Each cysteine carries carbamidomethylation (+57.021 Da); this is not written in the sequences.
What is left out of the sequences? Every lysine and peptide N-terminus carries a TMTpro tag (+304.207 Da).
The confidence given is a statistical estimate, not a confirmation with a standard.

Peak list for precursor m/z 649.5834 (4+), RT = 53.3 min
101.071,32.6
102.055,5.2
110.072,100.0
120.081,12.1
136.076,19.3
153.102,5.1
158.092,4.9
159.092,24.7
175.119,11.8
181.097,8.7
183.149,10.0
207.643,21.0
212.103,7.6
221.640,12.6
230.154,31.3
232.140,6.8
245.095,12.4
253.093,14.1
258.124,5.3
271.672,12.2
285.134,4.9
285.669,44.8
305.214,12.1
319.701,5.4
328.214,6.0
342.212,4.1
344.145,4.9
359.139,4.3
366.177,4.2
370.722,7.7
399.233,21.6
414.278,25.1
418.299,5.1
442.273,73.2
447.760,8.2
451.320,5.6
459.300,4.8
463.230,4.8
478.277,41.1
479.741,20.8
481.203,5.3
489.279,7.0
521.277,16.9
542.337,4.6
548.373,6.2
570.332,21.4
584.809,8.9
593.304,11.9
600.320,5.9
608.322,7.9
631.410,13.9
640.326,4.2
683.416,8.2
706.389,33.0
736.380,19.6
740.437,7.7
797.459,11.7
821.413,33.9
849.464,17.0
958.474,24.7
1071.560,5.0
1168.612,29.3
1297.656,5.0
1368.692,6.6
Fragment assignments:
mz,ion
175.119,y1+ +R
232.140,y2+ +G
478.277,y4+ +FV
593.304,y5+ +D
706.389,y6+ +L
821.413,y7+ +D
958.474,y8+ +H
479.741,y8++
1071.560,y9+ +I
1168.612,y10+ +P
584.809,y10++
1297.656,y11+ +E
1368.692,y12+ +A
442.273,b1+ +H
221.640,b1++
570.332,b2+ +Q
285.669,b2++
683.416,b3+ +L
342.212,b3++
740.437,b4+ +G
370.722,b4++
797.459,b5+ +G
399.233,b5++
447.760,b6++ +P
521.277,b7++ +M(ox)
158.092,y1-NH3+
640.326,y11-H2O++
414.278,a1+
542.337,a2+
212.103,internal GGP
245.095,internal PM(ox)
253.093,internal HD
258.124,internal WA
344.145,internal DLD
359.139,internal GGPM(ox)
366.177,internal IHD
463.230,internal PIHD
481.203,internal HDLD
101.071,imm Q
102.055,imm E
110.072,imm H
120.081,imm F
159.092,imm W
305.214,cleaved tag
Potential peptides:
1. HQLGGPM(ox)WAEPIHDLDFVGR	0.99
PTMs: oxidation on M7
Elemental formula: C111[13C]7H176N30[15N]2O32S
Cleavages seen: 18 of 19
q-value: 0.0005
From protein: tRNA (guanine(26)-N(2))-dimethyltransferase (TRMT1, Q9NXH9)
Protein positions: 391-410
Protein's organism: Homo sapiens
Observed mass: 2594.304 Da
Residues whose order the peaks leave open: F17-V18

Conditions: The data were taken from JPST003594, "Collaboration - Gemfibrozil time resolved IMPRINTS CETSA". Origin (species): Homo sapiens. The proteins were cleaved with trypsin. Spectra from Q Exactive, fragmentation method HCD.